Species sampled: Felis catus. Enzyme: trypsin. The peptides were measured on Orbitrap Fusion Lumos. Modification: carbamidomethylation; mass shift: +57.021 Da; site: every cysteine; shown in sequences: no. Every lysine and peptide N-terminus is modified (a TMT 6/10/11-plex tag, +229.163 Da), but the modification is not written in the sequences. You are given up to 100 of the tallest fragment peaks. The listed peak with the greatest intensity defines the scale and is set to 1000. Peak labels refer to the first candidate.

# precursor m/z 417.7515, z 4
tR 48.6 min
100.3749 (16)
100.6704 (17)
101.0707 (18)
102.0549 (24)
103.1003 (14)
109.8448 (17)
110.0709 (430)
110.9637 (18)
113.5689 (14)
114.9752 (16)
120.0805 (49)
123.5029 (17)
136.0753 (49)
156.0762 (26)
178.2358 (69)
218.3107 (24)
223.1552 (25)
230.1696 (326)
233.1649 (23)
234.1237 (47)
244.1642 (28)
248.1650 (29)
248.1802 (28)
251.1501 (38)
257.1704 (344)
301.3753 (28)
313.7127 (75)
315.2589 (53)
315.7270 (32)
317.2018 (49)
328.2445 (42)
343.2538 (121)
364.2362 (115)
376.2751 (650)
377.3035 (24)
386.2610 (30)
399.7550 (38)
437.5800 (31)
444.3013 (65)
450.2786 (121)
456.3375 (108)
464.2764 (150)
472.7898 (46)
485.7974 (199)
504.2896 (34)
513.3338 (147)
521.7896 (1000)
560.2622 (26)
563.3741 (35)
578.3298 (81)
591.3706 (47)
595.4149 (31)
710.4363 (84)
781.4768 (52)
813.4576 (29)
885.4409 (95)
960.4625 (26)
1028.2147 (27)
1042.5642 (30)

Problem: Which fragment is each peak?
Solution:
* 376.2751 = y(1) +K
* 513.3338 = y(2) +H
* 257.1704 = y(2)(2+)
* 313.7127 = y(3)(2+) +L
* 343.2538 = b(1) +L
* 456.3375 = b(2) +L
* 364.2362 = b(4)(2+) +RD
* 399.7550 = b(5)(2+) +A
* 464.2764 = b(6)(2+) +E
* 1042.5642 = b(7) +D
* 521.7896 = b(7)(2+)
* 578.3298 = b(8)(2+) +L
* 595.4149 = b(3)-NH3
* 710.4363 = b(4)-NH3
* 781.4768 = b(5)-NH3
* 315.2589 = a(1)
* 223.1552 = LH-CO internal
* 251.1501 = LH internal
* 102.0549 = imm(E)
* 110.0709 = imm(H)
* 230.1696 = whole tag

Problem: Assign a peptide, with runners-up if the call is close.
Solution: LLRDAEDLHK 0.99

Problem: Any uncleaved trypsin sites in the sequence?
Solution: 1 missed: after R3.

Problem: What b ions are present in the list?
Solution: b1, b2, b4, b5, b6, b7 and b8.

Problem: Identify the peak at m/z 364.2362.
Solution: That's b(4)(2+) at m/z 364.2362, in other words the first 4 residues (LLRD), charge 2+.

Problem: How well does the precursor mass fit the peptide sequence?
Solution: The m/z should be 417.7516 in theory, so the error is -0.2 ppm.